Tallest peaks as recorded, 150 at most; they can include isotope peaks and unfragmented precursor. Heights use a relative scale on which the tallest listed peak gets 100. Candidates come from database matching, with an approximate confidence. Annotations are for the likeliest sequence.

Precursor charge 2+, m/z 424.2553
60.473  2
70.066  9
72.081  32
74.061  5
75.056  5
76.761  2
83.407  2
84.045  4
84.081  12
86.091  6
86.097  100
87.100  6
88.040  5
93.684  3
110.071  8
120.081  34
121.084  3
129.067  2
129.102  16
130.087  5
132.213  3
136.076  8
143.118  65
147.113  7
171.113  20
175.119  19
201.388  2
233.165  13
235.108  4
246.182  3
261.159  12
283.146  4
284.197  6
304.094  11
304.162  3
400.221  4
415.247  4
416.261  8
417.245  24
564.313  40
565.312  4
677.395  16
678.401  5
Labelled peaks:
- 175.12: y1
- 304.16: y2
- 417.25: y3
- 564.31: y4
- 677.40: y5
- 171.11: b2
- 284.20: b3
- 400.22: y3-NH3
- 143.12: a2
- 415.25: parent-H2O²⁺
- 233.17: int. LF-CO
- 261.16: int. LF
- 84.05: imm(E-H2O)
- 86.10: imm(L/I)
- 120.08: imm(F)
- 87.10: imm(L/I) 13C
- 121.08: imm(F) 13C
- 565.31: y4 13C
- 678.40: y5 13C
Peptide candidates:
- GILFIER	99%
Modified residues: none
Chemical formula: C40H66N10O10
Bond coverage: 5 of 6
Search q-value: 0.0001
Observed mass: 846.496 Da

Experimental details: The sample was sourced from Maribacter sp. MAR_2009_72. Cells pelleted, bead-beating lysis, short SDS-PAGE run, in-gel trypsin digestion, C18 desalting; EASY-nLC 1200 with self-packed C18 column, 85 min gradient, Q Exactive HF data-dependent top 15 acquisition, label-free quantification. Sample conditions: strain: MAR_2009_72 (DSM 29384); material: cells; medium: HaHa_100V with 0.3 g/L casamino acids; treatment: galactose; dose: 2 g/L; time: harvest at OD600 0.25. Proteolysis: trypsin. MS instrument: Q Exactive HF | fragmentation: HCD.